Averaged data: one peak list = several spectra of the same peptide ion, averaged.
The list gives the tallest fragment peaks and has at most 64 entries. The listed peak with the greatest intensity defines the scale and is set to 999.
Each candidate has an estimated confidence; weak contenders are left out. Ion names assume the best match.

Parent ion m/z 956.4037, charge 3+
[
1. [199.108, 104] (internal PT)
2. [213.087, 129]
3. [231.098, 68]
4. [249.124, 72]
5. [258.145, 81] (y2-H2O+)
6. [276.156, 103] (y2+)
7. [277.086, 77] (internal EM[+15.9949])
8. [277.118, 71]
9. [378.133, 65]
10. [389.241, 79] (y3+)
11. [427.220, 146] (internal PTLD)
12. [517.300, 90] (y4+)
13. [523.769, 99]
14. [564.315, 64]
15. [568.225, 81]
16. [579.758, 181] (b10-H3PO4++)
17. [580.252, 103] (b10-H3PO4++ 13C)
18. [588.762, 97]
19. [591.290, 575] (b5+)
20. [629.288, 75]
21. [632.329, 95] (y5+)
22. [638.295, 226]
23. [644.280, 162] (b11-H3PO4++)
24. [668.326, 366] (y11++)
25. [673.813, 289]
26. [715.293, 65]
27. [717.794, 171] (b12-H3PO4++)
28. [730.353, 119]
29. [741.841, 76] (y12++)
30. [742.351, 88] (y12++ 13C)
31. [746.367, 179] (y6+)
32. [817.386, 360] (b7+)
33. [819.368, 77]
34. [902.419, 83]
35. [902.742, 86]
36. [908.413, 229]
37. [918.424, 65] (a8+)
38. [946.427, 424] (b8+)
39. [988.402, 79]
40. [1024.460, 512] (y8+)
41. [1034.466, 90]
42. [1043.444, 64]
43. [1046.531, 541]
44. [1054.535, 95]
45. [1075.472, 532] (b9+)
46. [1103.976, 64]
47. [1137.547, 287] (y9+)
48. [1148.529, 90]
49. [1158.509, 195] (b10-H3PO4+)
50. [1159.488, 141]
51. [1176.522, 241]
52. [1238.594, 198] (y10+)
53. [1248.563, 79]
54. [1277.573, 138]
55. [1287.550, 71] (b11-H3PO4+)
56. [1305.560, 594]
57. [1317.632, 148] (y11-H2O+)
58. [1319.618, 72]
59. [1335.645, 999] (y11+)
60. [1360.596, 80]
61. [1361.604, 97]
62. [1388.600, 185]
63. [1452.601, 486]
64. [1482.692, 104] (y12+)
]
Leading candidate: Q[-17.0265]PRPEPEEET[+79.9663]EM[+15.9949]PTLDYNDQIEK (98%)
Formula: C118H180N29O50PS | Calculated mass: 2866.1892 Da | Stretches of unproven order: Q1-E5, P6-E7, T10-E11, D16-Y17, E22-K23

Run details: Organism(s): Mus musculus. MS2 fragmentation method: HCD.